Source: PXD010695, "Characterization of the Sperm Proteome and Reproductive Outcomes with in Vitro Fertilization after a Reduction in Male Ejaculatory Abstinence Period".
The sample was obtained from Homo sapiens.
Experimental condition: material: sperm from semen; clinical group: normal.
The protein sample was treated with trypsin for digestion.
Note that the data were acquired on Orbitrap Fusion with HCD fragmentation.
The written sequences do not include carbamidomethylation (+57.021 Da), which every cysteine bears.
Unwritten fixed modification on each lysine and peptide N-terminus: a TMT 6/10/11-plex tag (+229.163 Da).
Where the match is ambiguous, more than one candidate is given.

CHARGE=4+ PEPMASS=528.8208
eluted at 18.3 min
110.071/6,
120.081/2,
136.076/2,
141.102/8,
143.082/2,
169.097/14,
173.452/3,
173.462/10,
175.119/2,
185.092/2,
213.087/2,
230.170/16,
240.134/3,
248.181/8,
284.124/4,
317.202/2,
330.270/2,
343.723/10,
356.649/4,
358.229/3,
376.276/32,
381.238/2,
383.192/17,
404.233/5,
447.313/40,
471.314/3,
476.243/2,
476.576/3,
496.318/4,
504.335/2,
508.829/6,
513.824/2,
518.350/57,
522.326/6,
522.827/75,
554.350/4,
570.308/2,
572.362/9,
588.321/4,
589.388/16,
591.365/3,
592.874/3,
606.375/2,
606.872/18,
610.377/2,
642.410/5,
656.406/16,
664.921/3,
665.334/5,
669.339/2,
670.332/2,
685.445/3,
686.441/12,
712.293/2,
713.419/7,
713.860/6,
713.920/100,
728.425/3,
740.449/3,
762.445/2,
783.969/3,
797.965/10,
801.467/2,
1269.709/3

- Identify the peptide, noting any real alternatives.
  {"SSPSVKPAVDPAAAK": "firm"}

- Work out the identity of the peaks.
  376.276 [y1], 447.313 [y2], 518.350 [y3], 589.388 [y4], 686.441 [y5], 343.723 [y5^2], 801.467 [y6], 317.202 [b1], 404.233 [b2], 588.321 [b4], 522.827 [b6^2], 606.872 [b8^2], 656.406 [b9^2], 713.920 [b10^2], 762.445 [b11^2], 797.965 [b12^2], 572.362 [y4-17], 570.308 [b4-18], 513.824 [b6-18^2], 141.102 [PA-28 internal], 143.082 [AA internal], 169.097 [PA internal], 185.092 [SP internal], 213.087 [DP internal], 240.134 [PAA internal], 284.124 [DPA internal], 383.192 [PAVD internal], 230.170 [whole tag]

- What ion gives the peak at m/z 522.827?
  mz=522.827; ion=b6^2; description=the first 6 residues (SSPSVK), charge 2+

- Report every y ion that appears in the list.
  y1, y2, y3, y4, y5 and y6.

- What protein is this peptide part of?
  Anamorsin (CIAPIN1, Q6FI81), residues 182 to 196.

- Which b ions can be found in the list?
  b1, b2, b4, b6, b8, b9, b10, b11 and b12.